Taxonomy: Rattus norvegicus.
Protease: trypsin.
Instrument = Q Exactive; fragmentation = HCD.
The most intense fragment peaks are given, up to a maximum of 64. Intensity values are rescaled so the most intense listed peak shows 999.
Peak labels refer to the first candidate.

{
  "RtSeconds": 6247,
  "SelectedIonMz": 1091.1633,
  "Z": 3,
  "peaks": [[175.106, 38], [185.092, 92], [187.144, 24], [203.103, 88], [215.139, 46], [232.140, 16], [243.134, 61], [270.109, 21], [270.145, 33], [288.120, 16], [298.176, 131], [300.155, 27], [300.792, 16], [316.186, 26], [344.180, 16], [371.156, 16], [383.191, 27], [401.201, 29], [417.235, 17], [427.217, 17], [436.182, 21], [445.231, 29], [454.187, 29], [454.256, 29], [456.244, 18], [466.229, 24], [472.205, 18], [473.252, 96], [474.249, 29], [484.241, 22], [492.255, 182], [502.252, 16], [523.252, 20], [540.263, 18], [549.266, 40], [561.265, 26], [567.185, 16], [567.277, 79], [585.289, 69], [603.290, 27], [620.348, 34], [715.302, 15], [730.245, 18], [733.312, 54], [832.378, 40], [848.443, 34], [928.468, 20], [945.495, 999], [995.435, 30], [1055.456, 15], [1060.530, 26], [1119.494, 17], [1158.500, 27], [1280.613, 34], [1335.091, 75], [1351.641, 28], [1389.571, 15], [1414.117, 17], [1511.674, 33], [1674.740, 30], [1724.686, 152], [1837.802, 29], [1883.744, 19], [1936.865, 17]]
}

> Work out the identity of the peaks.
a2+: 175.106
b2-H2O+: 185.092
TL-CO internal: 187.144
b2+: 203.103
TL internal: 215.139
y2+: 232.140
LE internal: 243.134
EGT-H2O internal: 270.109
TPA internal: 270.145
EGT internal: 288.120
b3-H2O+: 298.176
LEG internal: 300.155
b3+: 316.186
TLE internal: 344.180
TLEG internal: 401.201
a4+: 417.235
b4-H2O+: 427.217
b4+: 445.231
y8++: 473.252
y4-H2O+: 474.249
b5-H2O+: 484.241
y4+: 492.255
b5+: 502.252
PATYQ internal: 561.265
b6-H2O+: 585.289
b6+: 603.290
y5+: 620.348
y7+: 848.443
y8-NH3+: 928.468
y8+: 945.495
y9+: 1060.530
y11+: 1280.613
y23++: 1335.091
y12+: 1351.641
y25++: 1414.117
y13+: 1511.674
y14+: 1674.740
y15+: 1837.802
y16+: 1936.865

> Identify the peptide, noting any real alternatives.
TTLEGTPATYQGDVYYC(+57.02)AGYDPPMKPYGR - confident, 99%